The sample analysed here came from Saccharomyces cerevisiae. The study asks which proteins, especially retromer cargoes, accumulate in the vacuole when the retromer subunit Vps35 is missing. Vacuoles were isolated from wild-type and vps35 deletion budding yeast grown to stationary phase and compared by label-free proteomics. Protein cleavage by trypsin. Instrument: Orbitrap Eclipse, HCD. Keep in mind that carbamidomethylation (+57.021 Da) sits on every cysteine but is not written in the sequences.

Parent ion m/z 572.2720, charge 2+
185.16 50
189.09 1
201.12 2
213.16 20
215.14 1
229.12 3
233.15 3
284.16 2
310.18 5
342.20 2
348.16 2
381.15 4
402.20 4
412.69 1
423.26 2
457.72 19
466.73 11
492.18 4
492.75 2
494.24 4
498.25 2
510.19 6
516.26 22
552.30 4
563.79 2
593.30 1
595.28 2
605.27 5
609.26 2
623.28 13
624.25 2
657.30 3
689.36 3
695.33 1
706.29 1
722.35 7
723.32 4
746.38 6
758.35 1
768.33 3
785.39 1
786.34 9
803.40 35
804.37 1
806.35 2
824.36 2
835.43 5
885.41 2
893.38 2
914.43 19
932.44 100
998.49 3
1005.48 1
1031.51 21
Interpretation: NSHNNGVTSTL [fair, 80%]; else another sequence or form [speculative, 20%]
Measured neutral mass: 1142.529 Da
Fragment annotation: y2-H2O (215.14); y2 (233.15); b8++ (412.69); b6 (624.25); a7 (695.33); b7-NH3 (706.29); b7 (723.32); b8-H2O (806.35); b8 (824.36)